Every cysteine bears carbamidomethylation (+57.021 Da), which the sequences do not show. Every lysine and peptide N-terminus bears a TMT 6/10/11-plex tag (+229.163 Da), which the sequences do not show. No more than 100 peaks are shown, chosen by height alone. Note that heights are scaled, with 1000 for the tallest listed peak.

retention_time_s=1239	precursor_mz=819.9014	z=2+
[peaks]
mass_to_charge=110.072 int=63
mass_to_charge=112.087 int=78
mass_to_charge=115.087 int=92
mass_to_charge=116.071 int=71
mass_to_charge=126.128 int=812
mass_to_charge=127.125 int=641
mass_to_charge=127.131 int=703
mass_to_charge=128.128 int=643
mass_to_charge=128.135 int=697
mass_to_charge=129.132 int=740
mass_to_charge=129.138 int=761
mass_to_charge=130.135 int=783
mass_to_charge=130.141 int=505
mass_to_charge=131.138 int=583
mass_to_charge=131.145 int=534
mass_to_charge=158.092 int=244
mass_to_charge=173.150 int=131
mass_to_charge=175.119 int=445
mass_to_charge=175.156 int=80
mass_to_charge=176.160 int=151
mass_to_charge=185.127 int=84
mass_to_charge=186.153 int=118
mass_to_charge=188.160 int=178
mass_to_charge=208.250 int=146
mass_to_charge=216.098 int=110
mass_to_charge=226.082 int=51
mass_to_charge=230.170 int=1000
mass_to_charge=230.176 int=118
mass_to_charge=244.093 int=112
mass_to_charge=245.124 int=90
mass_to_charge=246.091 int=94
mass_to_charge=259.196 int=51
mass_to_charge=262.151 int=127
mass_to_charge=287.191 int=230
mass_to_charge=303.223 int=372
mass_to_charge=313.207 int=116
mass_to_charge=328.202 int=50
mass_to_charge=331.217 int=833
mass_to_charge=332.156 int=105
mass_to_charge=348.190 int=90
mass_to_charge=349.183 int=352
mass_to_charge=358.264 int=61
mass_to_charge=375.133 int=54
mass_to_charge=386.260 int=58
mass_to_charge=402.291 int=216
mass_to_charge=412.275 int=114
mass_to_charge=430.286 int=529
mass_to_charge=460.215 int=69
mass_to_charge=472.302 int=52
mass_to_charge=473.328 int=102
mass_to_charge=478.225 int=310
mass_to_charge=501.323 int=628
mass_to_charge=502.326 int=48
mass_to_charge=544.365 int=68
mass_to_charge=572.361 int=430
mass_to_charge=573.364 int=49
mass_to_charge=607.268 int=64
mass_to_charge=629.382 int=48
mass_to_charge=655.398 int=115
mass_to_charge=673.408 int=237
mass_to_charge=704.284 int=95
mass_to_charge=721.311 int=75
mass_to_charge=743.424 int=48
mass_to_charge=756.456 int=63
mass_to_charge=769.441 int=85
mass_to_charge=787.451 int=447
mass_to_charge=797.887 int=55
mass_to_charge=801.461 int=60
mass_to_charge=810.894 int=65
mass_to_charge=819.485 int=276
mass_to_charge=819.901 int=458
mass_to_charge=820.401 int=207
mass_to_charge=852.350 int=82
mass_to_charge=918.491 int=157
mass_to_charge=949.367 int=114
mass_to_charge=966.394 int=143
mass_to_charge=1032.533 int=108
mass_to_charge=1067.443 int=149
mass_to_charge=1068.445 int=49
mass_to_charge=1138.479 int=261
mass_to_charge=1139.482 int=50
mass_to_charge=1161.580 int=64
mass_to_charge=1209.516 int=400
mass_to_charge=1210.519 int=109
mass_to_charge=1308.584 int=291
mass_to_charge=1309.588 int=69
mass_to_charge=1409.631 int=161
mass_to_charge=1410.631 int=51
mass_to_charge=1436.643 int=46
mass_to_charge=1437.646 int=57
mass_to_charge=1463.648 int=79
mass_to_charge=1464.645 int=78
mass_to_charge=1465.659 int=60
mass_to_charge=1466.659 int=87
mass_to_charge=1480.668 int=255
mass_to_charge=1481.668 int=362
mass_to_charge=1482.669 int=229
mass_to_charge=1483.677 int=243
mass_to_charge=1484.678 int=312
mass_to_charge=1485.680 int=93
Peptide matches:
* TVAATNMNEESSR - confident, 99%
Elemental formula: C62[13C]4H112N19[15N]O26S
Explained intensity: 80%
Backbone bonds with an ion: 12 of 12
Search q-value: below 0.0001
Measured neutral mass: 1637.788 Da
Peak annotations: 112.087 = immonium R-NH3, 126.128 = reporter ion, 127.125 = reporter ion, 127.131 = reporter ion, 128.128 = reporter ion, 128.135 = reporter ion, 129.132 = reporter ion, 129.138 = reporter ion, 130.135 = reporter ion, 130.141 = reporter ion, 131.138 = reporter ion, 131.145 = reporter ion, 158.092 = y1-NH3, 175.119 = y1, 216.098 = int TN, 226.082 = int NE-H2O, 230.170 = whole tag, 244.093 = int NE, 245.124 = y2-NH3, 246.091 = int NM, 262.151 = y2, 303.223 = a1, 331.217 = b1, 332.156 = y3-NH3, 349.183 = y3, 375.133 = int MNE, 402.291 = a2, 412.275 = b2-H2O, 430.286 = b2, 460.215 = y4-H2O, 473.328 = a3, 478.225 = y4, 501.323 = b3, 502.326 = b3 13C, 544.365 = a4, 572.361 = b4, 573.364 = b4 13C, 607.268 = y5, 655.398 = b5-H2O, 673.408 = b5, 704.284 = y6-NH3, 721.311 = y6, 769.441 = b6-H2O, 787.451 = b6, 810.894 = precursor-H2O++, 819.901 = precursor++, 820.401 = precursor++ 13C, 852.350 = y7, 918.491 = b7, 949.367 = y8-NH3, 966.394 = y8, 1032.533 = b8, 1067.443 = y9, 1068.445 = y9 13C, 1138.479 = y10, 1139.482 = y10 13C, 1161.580 = b9, 1209.516 = y11, 1210.519 = y11 13C, 1308.584 = y12, 1309.588 = y12 13C

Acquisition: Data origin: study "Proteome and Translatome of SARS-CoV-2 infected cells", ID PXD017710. organism=Homo sapiens. Proteins were subjected to digestion with trypsin. Which instrument and fragmentation? Q Exactive HF and HCD.